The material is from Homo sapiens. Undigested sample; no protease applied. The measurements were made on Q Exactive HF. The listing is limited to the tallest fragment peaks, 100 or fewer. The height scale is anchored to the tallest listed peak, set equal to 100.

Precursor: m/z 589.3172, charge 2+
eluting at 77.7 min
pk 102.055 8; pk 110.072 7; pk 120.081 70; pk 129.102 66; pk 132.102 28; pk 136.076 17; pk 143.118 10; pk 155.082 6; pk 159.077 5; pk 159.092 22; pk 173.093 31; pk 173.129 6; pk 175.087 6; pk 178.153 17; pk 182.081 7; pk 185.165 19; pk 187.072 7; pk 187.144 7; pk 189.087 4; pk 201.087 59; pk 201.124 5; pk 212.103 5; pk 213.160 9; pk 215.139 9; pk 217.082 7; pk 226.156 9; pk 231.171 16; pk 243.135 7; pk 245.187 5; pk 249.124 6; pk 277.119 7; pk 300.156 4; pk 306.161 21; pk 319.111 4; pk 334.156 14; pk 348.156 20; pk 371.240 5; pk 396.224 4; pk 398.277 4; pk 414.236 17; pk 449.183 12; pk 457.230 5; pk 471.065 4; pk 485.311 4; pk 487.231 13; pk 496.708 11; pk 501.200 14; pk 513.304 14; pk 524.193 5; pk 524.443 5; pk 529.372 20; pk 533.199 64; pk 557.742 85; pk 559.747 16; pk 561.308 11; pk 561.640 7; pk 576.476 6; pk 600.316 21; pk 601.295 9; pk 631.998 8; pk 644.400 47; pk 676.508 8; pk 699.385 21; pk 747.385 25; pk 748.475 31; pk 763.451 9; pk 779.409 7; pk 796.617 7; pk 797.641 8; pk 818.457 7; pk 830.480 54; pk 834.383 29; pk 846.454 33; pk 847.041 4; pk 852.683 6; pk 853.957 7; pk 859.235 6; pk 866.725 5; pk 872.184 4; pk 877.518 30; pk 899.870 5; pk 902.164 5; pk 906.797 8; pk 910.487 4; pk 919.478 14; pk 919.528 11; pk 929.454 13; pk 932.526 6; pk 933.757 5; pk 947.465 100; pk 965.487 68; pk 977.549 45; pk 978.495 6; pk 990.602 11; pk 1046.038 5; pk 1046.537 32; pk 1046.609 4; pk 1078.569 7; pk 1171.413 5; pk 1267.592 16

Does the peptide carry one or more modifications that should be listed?
No, none.

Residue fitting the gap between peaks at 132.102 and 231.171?
The residue mass of valine (V) is 99.068, which matches the gap of 99.069.

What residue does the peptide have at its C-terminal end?
Residue: leucine or isoleucine (L/I).

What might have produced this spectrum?
AEFWDGKIVL
How sure: confident, 99%
Could also be: none

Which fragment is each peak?
immonium E = 102.055 | immonium F = 120.081 | y1 = 132.102 | immonium W = 159.092 | a2 = 173.093 | b2 = 201.087 | y2-H2O = 213.160 | y2 = 231.171 | b3 = 348.156 | int(GKIV) = 398.277 | int(DGKI) = 414.236 | int(FWD) = 449.183 | int(WDGK) = 487.231 | y5 = 529.372 | y6 = 644.400 | y7 = 830.480 | b7 = 834.383 | b8-H2O = 929.454 | b8 = 947.465 | y8 = 977.549 | b9 = 1046.537

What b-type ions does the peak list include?
b2, b3, b7, b8 and b9.

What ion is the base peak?
At m/z 947.465: b8, corresponding to the first 8 residues (AEFWDGKI), charge 1+.

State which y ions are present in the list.
y1, y2, y5, y6, y7 and y8.